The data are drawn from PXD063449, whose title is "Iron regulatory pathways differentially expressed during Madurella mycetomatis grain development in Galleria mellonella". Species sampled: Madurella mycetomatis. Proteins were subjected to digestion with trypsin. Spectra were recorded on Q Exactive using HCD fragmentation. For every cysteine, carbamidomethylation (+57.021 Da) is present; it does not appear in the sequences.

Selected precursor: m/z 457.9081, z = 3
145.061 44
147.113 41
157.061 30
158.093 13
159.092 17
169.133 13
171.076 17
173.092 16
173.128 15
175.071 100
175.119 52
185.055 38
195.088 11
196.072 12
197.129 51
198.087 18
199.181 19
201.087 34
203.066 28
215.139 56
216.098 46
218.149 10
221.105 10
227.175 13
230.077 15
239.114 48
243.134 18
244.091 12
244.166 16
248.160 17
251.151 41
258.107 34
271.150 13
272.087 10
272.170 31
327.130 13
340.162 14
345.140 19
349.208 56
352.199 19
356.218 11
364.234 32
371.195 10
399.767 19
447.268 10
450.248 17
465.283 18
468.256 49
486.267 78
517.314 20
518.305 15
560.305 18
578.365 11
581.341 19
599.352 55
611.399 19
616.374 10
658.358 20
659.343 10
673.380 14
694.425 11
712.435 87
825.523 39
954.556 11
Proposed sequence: DSSGAEILLHTTK (secure)
Modified residues: none
Formula: C58H98N16O22
Calculated mass: 1370.7042 Da
Error: -1.2 ppm
Intensity explained: 51%
From protein: Eukaryotic peptide chain release factor subunit 1 (MMYC01_202455, A0A175WAE8)
Position in protein: 336-348
Organism: Madurella mycetomatis
Peak assignments: 147.113 is y1, 248.160 is y2, 349.208 is y3, 486.267 is y4, 599.352 is y5, 712.435 is y6, 825.523 is y7, 954.556 is y8, 203.066 is b2, 468.256 is y4-H2O, 581.341 is y5-H2O, 694.425 is y6-H2O, 185.055 is b2-H2O, 272.087 is b3-H2O, 175.071 is a2, 198.087 is int. SGA-H2O, 216.098 is int. SGA, 258.107 is int. GAE, 340.162 is int. HTT, 345.140 is int. SGAE, 352.199 is int. LHT, 356.218 is int. EIL, 364.234 is int. LLH, 371.195 is int. GAEI, 465.283 is int. LLHT